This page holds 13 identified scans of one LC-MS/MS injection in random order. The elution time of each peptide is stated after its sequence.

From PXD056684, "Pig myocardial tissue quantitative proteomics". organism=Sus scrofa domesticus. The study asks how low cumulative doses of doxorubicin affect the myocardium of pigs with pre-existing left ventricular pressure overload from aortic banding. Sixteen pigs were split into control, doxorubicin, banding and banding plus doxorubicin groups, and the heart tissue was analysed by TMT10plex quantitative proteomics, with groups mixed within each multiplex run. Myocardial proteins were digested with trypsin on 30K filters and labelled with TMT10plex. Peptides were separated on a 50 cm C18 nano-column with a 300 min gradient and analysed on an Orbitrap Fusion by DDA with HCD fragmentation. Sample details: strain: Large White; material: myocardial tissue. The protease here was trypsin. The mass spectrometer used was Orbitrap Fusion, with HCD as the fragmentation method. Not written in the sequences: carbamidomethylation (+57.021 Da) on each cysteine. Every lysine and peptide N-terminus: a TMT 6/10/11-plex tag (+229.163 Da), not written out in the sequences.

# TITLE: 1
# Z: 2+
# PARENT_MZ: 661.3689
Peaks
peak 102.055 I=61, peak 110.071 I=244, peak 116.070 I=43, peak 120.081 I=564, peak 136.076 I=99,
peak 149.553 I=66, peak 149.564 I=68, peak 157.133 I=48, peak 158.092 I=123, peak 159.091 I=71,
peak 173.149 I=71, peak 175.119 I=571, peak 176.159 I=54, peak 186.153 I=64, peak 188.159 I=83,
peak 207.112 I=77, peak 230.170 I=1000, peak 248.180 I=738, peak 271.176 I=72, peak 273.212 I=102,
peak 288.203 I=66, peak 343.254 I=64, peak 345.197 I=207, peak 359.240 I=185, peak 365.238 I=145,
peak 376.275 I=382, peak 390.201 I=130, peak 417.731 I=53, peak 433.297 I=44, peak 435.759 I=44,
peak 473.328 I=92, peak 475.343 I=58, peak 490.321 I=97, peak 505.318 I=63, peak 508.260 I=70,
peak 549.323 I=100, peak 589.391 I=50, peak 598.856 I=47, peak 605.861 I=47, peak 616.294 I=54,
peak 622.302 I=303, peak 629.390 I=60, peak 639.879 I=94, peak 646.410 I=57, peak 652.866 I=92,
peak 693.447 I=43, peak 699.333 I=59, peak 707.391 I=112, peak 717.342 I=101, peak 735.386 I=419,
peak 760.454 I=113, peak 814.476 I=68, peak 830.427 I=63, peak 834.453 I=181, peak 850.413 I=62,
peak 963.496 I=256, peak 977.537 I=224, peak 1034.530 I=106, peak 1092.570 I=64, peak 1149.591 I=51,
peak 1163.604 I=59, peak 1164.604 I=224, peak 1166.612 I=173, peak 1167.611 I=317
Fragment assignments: 175.119 (y1), 288.203 (y2), 359.240 (y3), 814.476 (y7), 977.537 (y8), 345.197 (b1), 508.260 (b2), 622.302 (b3), 735.386 (b4), 834.453 (b5), 963.496 (b6), 1034.530 (b7), 158.092 (y1-NH3), 271.176 (y2-NH3), 707.391 (a4), 102.055 (Imm-E), 136.076 (Imm-Y), 230.170 (intact tag)
Top hit: DYNLVEALR, very high
RT (min): 118.4

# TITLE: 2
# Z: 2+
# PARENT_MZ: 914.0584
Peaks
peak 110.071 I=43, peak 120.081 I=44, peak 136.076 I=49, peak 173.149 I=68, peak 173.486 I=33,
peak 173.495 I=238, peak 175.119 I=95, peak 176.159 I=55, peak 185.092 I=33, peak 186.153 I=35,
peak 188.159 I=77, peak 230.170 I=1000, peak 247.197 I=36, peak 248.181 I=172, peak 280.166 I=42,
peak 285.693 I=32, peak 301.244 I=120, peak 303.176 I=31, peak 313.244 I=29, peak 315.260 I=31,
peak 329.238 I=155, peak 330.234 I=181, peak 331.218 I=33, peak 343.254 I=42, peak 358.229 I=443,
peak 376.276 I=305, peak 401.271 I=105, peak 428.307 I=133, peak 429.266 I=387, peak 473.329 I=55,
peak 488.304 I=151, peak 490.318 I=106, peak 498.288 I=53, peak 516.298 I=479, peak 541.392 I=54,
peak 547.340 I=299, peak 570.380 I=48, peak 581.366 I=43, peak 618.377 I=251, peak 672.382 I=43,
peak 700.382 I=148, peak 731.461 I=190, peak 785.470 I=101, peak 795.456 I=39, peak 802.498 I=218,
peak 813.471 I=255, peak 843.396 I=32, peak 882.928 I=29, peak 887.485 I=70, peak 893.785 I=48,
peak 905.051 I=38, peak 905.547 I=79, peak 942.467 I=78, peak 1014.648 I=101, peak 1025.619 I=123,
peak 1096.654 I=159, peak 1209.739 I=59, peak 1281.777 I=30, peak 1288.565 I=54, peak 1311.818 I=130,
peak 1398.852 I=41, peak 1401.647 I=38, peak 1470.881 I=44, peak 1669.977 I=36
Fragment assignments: 376.276 (y1), 490.318 (y2), 547.340 (y3), 618.377 (y4), 731.461 (y5), 802.498 (y6), 1014.648 (y8), 1311.818 (y11), 1398.852 (y12), 358.229 (b1), 429.266 (b2), 516.298 (b3), 700.382 (b5), 813.471 (b6), 1025.619 (b8), 1096.654 (b9), 1209.739 (b10), 785.470 (y6-NH3), 498.288 (b3-H2O), 795.456 (b6-H2O), 330.234 (a1), 401.271 (a2), 488.304 (a3), 905.051 (p-H2O++), 905.547 (p-NH3++), 185.092 (int SP), 581.366 (int PSIVIA), 230.170 (intact tag)
Top hit: QASPSIVIALAGNK, very high
RT (min): 148.8

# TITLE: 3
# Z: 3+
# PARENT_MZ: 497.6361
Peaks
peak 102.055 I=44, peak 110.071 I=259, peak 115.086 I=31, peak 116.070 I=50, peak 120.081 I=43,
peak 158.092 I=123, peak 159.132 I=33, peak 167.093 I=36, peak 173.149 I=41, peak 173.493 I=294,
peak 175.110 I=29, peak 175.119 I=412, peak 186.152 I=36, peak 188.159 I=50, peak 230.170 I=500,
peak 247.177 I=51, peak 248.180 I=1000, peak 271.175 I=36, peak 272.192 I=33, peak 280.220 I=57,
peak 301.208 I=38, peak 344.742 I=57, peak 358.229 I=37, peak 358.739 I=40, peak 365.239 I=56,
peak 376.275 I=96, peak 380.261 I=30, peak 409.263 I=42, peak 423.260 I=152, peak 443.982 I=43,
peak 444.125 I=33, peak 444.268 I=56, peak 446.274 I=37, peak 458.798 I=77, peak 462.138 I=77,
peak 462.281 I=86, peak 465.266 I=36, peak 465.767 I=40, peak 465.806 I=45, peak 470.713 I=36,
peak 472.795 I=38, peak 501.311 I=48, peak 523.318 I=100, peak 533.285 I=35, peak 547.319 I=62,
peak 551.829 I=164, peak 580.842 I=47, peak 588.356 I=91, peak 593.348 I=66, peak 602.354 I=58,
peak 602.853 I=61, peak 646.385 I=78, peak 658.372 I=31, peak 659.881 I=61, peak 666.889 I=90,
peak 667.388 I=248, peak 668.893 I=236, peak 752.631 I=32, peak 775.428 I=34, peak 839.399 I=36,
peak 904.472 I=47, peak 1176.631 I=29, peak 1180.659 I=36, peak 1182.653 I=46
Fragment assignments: 175.119 (y1), 446.274 (y4), 547.319 (y5), 646.385 (y6), 775.428 (y7), 904.472 (y8), 358.739 (b2++), 423.260 (b3++), 472.795 (b4++), 523.318 (b5++), 551.829 (b6++), 602.354 (b7++), 158.092 (y1-NH3), 271.175 (y2-NH3), 593.348 (b7-H2O++), 102.055 (Imm-E), 230.170 (intact tag), 602.853 (b7++ iso1)
Top hit: KEEVTGTLR, very high
RT (min): 32.0

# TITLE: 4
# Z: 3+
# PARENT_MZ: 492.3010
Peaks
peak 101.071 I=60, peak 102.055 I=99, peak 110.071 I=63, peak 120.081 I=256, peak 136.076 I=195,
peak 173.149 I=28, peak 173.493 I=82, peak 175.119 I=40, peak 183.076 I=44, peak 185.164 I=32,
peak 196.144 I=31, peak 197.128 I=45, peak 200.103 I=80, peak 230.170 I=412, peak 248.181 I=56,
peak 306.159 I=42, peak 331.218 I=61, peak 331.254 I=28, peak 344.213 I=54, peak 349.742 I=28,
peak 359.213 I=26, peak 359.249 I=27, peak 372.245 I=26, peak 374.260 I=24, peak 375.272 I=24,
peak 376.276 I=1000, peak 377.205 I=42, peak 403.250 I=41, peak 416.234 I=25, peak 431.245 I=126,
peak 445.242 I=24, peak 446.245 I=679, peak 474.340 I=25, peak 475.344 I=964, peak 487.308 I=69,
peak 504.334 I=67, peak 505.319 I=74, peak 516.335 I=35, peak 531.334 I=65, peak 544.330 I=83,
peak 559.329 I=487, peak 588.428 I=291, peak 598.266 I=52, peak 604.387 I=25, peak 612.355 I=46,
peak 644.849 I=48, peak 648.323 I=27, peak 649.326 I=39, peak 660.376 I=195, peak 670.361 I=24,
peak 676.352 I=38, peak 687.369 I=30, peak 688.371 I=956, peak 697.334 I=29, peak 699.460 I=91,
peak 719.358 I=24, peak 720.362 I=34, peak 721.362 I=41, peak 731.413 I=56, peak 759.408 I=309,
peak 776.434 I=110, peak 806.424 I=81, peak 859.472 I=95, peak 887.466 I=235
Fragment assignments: 376.276 (y1), 475.344 (y2), 588.428 (y3), 331.218 (b1), 446.245 (b2), 559.329 (b3), 688.371 (b4), 759.408 (b5), 887.466 (b6), 359.249 (y1-NH3), 699.460 (y4-NH3), 670.361 (b4-H2O), 531.334 (a3), 660.376 (a4), 731.413 (a5), 859.472 (a6), 200.103 (int AQ), 101.071 (Imm-Q), 102.055 (Imm-E), 230.170 (intact tag)
Top hit: TDLEAQIVK, very high
RT (min): 94.6

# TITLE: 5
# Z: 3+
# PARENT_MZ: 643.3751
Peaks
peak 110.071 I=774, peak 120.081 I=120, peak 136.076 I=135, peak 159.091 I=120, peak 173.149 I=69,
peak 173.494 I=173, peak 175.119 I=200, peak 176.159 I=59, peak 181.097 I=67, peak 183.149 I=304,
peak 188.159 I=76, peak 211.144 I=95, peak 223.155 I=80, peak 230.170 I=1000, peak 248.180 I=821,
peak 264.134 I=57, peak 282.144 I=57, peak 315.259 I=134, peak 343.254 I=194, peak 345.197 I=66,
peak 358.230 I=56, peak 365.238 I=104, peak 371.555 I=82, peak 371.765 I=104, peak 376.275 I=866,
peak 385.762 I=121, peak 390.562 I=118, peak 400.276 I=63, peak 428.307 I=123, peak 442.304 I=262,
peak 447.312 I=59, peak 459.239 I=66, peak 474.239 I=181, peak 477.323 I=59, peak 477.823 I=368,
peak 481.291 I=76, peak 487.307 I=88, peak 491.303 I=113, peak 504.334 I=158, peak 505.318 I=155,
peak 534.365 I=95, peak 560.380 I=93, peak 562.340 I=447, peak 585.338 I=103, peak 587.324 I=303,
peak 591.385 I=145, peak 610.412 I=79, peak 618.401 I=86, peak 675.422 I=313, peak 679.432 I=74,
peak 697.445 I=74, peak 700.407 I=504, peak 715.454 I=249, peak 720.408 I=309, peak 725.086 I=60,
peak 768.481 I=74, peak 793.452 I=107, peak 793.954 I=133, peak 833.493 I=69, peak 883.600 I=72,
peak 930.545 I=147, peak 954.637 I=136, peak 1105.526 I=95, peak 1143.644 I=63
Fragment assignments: 376.275 (y1), 505.318 (y2), 618.401 (y3), 715.454 (y4), 358.230 (y4++), 343.254 (b1), 400.276 (b2), 610.412 (b4), 697.445 (b5), 768.481 (b6), 487.307 (y2-H2O), 679.432 (b5-H2O), 315.259 (a1), 230.170 (intact tag)
Top hit: LGPISAEGSTAPLEK, very high
Probably co-isolated: DEILPTTPISEQK (3+), giving 474.239 (b2), 504.334 (y2), 587.324 (b3), 700.407 (b4), 720.408 (y4), 833.493 (y5), 930.545 (y6)
RT (min): 123.7

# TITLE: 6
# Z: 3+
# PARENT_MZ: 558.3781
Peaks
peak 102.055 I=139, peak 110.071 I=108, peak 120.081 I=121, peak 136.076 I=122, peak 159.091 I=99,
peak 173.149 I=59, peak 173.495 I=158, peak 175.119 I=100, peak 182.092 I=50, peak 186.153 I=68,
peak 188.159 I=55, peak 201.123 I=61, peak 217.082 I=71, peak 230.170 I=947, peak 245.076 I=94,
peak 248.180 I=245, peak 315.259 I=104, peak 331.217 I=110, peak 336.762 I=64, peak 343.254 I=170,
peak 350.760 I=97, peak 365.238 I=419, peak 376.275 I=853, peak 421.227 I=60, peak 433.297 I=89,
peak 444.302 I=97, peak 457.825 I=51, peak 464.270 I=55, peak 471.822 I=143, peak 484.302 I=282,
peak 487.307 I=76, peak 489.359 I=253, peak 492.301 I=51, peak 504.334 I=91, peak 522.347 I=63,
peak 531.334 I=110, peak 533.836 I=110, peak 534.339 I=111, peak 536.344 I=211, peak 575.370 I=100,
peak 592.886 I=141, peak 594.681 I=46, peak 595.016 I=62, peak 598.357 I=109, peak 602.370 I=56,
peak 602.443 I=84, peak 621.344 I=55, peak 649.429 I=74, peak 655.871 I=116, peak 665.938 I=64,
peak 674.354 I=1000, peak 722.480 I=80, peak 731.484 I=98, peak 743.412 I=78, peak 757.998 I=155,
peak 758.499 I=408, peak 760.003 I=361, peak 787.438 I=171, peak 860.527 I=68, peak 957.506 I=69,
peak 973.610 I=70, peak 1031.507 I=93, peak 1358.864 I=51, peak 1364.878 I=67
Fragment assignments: 376.275 (y1), 489.359 (y2), 602.443 (y3), 731.484 (y4), 860.527 (y5), 973.610 (y6), 487.307 (y6++), 665.938 (y7++), 343.254 (b1), 350.760 (b2++), 471.822 (b4++), 536.344 (b5++), 592.886 (b6++), 649.429 (b7++), 315.259 (a1), 102.055 (Imm-E), 230.170 (intact tag)
Top hit: LKLEELIK, very high
RT (min): 133.4

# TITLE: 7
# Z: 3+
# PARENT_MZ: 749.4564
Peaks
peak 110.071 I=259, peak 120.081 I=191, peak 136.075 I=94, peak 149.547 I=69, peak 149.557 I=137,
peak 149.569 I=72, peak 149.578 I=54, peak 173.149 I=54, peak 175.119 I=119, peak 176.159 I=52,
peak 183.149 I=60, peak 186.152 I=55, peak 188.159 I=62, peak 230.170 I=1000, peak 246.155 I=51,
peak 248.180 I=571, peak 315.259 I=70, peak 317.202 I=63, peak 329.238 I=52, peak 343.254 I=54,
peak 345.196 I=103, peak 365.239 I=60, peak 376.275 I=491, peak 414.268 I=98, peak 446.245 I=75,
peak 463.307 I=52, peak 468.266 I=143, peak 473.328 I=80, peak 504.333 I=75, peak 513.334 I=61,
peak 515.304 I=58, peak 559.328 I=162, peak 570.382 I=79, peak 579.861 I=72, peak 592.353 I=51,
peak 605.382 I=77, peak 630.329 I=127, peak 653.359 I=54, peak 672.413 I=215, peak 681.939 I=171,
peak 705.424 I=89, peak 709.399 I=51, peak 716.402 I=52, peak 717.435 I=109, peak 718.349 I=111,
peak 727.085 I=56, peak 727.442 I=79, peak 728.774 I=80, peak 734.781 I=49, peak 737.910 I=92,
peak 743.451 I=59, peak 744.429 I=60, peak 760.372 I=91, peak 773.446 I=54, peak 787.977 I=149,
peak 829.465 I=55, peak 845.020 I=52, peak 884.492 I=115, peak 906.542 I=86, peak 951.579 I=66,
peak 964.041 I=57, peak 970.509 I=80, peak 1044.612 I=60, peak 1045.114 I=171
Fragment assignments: 376.275 (y1), 504.333 (y2), 605.382 (y3), 906.542 (y6), 681.939 (y8++), 787.977 (y10++), 951.579 (y13++), 345.196 (b1), 446.245 (b2), 559.328 (b3), 672.413 (b4), 884.492 (b6), 705.424 (b9-H2O++), 317.202 (a1), 743.451 (p-H2O+++), 230.170 (intact tag)
Top hit: DTLLPDKVSTLTQK, very high
RT (min): 131.8

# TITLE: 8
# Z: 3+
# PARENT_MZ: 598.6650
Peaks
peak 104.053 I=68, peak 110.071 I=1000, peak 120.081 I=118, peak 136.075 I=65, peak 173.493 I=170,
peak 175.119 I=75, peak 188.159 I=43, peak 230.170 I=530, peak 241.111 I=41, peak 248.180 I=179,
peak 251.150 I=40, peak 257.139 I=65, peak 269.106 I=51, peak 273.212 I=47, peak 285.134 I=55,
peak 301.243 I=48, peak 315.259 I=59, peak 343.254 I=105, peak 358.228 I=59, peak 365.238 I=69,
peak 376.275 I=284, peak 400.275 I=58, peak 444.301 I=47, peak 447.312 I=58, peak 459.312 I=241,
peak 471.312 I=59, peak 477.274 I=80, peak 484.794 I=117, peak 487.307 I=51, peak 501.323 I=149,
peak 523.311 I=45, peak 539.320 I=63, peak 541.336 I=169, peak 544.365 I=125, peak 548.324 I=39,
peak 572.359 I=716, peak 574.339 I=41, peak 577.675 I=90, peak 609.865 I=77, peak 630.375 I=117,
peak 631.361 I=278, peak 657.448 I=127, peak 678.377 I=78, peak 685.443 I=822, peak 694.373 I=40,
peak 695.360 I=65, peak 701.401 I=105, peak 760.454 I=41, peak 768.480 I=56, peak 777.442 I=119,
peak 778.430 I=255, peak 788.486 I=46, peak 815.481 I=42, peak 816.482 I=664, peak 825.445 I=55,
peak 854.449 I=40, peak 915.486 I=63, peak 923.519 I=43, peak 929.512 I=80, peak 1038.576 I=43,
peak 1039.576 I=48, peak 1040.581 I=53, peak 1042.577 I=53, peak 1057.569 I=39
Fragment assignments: 376.275 (y1), 523.311 (y2), 694.373 (y4), 343.254 (b1), 444.301 (b2), 501.323 (b3), 572.359 (b4), 685.443 (b5), 816.482 (b6), 477.274 (b7++), 459.312 (y2-CH4SO), 630.375 (y4-CH4SO), 777.442 (y5-CH4SO), 315.259 (a1), 544.365 (a4), 657.448 (a5), 788.486 (a6), 241.111 (int MH-CO), 257.139 (int HF-CO), 269.106 (int MH), 285.134 (int HF), 104.053 (Imm-M), 110.071 (Imm-H), 120.081 (Imm-F), 230.170 (intact tag)
Top hit: LTGAIMHFGNM[+15.9949]K, high; LTGAIMHYGNMK, very low
More than one peptide fits the precursor and some of the fragments.
RT (min): 112.7

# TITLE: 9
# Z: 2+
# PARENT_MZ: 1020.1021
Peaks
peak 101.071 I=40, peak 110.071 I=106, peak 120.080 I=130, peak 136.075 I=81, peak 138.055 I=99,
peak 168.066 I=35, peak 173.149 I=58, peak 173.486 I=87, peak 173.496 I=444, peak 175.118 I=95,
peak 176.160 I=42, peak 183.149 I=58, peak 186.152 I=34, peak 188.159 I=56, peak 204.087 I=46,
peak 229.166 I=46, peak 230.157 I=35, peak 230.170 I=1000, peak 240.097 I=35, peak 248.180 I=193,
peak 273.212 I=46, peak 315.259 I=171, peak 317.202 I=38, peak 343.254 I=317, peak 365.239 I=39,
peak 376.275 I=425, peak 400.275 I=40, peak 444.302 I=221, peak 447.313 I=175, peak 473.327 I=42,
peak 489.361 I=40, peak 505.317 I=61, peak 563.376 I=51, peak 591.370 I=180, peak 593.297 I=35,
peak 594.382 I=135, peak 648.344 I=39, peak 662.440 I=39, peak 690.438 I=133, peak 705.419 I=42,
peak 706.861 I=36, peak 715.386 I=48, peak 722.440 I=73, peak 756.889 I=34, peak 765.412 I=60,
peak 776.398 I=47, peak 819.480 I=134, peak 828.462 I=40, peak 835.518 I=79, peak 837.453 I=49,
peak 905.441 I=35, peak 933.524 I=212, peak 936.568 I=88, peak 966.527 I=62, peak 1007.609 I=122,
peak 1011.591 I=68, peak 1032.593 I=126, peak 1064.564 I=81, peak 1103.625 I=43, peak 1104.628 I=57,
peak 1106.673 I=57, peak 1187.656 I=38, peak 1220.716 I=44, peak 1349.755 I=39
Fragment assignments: 376.275 (y1), 447.313 (y2), 594.382 (y3), 722.440 (y4), 835.518 (y5), 936.568 (y6), 1007.609 (y7), 1106.673 (y8), 1220.716 (y9), 1349.755 (y10), 343.254 (b1), 444.302 (b2), 591.370 (b3), 690.438 (b4), 819.480 (b5), 933.524 (b6), 1032.593 (b7), 1103.625 (b8), 705.419 (y4-NH3), 1187.656 (b9-NH3), 315.259 (a1), 563.376 (a3), 662.440 (a4), 1011.591 (p-NH3++), 101.071 (Imm-Q), 120.080 (Imm-F), 230.170 (intact tag), 1104.628 (b8 iso1)
Top hit: ITFVENVATLQFAK, very high
RT (min): 230.7

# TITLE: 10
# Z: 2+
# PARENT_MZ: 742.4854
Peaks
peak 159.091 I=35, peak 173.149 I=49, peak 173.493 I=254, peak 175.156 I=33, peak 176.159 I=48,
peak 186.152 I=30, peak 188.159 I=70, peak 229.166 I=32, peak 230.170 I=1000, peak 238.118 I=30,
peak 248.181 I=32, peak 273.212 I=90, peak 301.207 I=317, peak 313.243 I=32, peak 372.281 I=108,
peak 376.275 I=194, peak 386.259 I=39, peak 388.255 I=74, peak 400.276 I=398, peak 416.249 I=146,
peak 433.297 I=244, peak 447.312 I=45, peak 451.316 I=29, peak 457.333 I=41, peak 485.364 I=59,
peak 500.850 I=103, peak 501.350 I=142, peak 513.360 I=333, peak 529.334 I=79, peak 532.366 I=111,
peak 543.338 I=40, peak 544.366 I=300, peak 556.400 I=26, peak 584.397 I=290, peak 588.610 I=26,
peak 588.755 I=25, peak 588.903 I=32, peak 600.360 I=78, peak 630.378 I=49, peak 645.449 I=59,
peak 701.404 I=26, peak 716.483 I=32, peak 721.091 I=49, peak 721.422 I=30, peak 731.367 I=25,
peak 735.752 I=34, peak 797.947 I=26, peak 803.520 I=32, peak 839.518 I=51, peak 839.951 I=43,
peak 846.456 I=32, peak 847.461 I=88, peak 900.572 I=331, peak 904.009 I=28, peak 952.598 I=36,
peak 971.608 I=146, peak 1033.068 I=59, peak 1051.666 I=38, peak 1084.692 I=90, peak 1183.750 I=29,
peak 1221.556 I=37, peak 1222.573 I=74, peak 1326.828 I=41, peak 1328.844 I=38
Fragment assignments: 376.275 (y1), 433.297 (y2), 532.366 (y3), 645.449 (y4), 716.483 (y5), 803.520 (y6), 900.572 (y7), 971.608 (y8), 1084.692 (y9), 1183.750 (y10), 301.207 (b1), 400.276 (b2), 513.360 (b3), 584.397 (b4), 839.518 (b7), 952.598 (b8), 1051.666 (b9), 273.212 (a1), 372.281 (a2), 485.364 (a3), 556.400 (a4), 230.170 (intact tag)
Top hit: AVIAPSALVGK, very high
RT (min): 126.6

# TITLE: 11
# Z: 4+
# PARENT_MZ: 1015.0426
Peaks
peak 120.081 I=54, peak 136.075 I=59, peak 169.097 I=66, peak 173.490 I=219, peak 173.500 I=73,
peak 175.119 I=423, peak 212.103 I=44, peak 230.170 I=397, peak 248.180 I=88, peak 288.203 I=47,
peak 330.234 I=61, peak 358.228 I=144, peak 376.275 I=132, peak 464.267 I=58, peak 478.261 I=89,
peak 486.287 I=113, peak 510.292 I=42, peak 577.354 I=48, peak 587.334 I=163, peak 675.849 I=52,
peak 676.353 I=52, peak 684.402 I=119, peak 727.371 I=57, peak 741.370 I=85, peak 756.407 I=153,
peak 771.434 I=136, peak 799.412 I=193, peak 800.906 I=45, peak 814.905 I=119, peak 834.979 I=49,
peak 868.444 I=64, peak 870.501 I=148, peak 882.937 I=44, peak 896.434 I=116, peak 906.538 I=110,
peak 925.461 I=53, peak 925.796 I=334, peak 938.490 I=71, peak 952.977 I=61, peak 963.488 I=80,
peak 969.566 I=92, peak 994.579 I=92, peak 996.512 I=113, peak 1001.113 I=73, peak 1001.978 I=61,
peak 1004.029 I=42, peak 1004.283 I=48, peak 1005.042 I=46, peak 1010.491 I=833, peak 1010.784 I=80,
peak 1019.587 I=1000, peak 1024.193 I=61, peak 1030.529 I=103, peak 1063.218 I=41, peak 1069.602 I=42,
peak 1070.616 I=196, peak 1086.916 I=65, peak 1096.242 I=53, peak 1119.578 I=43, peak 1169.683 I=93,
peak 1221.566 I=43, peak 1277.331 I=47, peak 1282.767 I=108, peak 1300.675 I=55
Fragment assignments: 175.119 (y1), 684.402 (y6), 771.434 (y7), 870.501 (y8), 969.566 (y9), 1070.616 (y10), 1169.683 (y11), 1282.767 (y12), 906.538 (y15++), 1019.587 (y17++), 1086.916 (y27+++), 358.228 (b1), 486.287 (b2), 587.334 (b3), 799.412 (b5), 478.261 (b6++), 675.849 (b10++), 741.370 (b11++), 814.905 (b12++), 896.434 (b13++), 952.977 (b14++), 1010.491 (b15++), 868.444 (b18+++), 925.796 (b20+++), 963.488 (b21+++), 996.512 (b22+++), 1063.218 (b24+++), 1096.242 (b25+++), 938.490 (b6-NH3), 1001.978 (b15-NH3++), 330.234 (a1), 1010.784 (p-NH3++++), 169.097 (int PA), 212.103 (int PN), 510.292 (int PALLD), 756.407 (int PEKGD), 120.081 (Imm-F), 136.075 (Imm-Y), 230.170 (intact tag), 676.353 (b10++ iso1)
Top hit: QQTPDRPSPNMFYIDPEKGDIVTVVSPALLDR, very high
RT (min): 211.6

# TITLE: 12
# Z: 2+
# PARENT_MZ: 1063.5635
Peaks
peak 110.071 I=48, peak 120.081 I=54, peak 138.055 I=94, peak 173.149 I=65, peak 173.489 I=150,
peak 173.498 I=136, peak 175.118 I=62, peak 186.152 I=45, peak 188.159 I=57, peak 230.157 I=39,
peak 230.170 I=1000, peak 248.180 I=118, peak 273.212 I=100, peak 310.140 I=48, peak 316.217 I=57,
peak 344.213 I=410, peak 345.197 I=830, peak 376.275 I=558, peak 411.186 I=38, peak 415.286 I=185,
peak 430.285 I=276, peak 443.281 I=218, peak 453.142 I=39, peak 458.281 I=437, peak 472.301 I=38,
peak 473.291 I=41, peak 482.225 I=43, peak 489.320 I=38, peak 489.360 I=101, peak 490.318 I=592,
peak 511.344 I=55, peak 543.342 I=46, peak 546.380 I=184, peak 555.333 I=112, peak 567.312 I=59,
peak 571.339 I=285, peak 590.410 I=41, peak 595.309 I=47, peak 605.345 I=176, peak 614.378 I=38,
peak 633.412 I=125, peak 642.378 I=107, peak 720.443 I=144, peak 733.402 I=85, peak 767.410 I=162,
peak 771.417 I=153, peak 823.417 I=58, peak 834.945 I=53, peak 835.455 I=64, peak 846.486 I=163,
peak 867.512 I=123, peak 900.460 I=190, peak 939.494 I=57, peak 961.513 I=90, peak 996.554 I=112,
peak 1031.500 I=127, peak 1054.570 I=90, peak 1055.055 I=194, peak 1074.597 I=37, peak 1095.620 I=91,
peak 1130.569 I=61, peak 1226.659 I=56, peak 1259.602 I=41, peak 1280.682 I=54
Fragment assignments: 376.275 (y1), 489.360 (y2), 546.380 (y3), 633.412 (y4), 720.443 (y5), 867.512 (y6), 996.554 (y7), 1095.620 (y8), 1226.659 (y9), 344.213 (b1), 443.281 (b2), 571.339 (b3), 642.378 (b4), 771.417 (b5), 900.460 (b6), 1031.500 (b7), 1130.569 (b8), 1259.602 (b9), 316.217 (a1), 415.286 (a2), 543.342 (a3), 614.378 (a4), 1055.055 (p-NH3++), 120.081 (Imm-F), 230.170 (intact tag)
Top hit: NVQAEEMVEFSSGLK, very high
RT (min): 180.6

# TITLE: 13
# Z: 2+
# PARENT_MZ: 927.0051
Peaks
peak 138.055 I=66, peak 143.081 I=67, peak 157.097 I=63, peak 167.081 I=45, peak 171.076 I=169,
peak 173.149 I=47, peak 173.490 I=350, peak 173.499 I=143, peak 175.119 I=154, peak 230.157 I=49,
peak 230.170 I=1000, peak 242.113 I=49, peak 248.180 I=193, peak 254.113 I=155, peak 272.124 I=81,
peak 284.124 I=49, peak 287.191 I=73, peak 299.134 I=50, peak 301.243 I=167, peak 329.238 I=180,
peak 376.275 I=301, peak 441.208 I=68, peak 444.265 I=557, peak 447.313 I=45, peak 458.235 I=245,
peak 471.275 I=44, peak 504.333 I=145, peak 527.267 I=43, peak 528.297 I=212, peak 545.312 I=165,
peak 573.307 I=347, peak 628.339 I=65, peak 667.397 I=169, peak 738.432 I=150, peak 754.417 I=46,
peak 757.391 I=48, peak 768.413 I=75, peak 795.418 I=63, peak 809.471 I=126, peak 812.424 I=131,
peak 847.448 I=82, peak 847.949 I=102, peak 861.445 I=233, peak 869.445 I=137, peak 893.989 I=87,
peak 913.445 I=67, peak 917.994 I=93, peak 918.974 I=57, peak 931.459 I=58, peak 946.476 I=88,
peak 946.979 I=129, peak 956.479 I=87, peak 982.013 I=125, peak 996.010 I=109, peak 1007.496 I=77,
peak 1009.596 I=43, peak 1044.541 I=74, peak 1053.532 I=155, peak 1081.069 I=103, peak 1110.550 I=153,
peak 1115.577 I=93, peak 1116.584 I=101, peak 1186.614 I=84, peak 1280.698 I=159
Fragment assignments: 376.275 (y1), 504.333 (y2), 667.397 (y3), 738.432 (y4), 809.471 (y5), 1280.698 (y10), 329.238 (b1), 444.265 (b2), 573.307 (b3), 757.391 (b5), 931.459 (b7), 1044.541 (b8), 1115.577 (b9), 1186.614 (b10), 913.445 (b7-H2O), 301.243 (a1), 545.312 (a3), 917.994 (p-H2O++), 254.113 (int PSS-H2O), 272.124 (int PSS), 230.170 (intact tag), 1116.584 (b9 iso1)
Top hit: VDEPSSSLAAYQK, very high
RT (min): 82.9